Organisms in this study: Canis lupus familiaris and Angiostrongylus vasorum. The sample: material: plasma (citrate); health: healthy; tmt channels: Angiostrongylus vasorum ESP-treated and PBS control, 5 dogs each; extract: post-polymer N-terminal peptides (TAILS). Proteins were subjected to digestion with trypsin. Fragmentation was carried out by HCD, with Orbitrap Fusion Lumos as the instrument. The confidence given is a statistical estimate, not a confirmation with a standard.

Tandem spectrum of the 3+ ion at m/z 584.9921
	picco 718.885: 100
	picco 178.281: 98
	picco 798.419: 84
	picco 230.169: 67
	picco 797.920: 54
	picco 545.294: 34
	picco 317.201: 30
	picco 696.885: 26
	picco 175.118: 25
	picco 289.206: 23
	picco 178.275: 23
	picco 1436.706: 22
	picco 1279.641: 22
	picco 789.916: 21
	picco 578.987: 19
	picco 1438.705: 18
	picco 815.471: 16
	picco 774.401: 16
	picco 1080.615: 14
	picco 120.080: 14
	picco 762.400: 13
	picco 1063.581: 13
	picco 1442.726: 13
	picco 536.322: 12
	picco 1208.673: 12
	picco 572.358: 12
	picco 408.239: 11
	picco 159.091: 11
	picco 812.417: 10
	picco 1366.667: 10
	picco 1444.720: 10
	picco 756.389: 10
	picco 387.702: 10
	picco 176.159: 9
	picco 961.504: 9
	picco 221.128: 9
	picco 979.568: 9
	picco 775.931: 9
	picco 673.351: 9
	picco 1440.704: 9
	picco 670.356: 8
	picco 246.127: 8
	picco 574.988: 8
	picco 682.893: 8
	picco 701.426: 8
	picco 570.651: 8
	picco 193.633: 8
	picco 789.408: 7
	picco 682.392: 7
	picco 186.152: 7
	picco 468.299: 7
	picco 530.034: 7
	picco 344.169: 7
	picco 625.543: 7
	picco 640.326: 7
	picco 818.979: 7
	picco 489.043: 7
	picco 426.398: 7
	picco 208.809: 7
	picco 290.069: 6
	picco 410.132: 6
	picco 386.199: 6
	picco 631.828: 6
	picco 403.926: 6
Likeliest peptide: [+229.1629]-SPMQTFNK[+229.1629]WR
Estimated confidence: 99%
Monoisotopic mass: 1751.9547 Da | Intensity explained: 45% | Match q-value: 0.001 | Measured neutral mass: 1751.954 Da
Identified fragments: 120.080 is imm F, 159.091 is imm W, 175.118 is y1, 230.169 is whole tag, 289.206 is a1, 317.201 is b1, 344.169 is y2-NH3, 408.239 is y4-NH3++, 545.294 is b3, 578.987 is p-H2O+++, 670.356 is y8++, 673.351 is b4, 696.885 is b8++, 701.426 is y3-NH3, 718.885 is y9++, 756.389 is b5-H2O, 774.401 is b5, 789.916 is b9++, 815.471 is y4-NH3, 979.568 is y5, 1063.581 is y6-NH3, 1080.615 is y6, 1208.673 is y7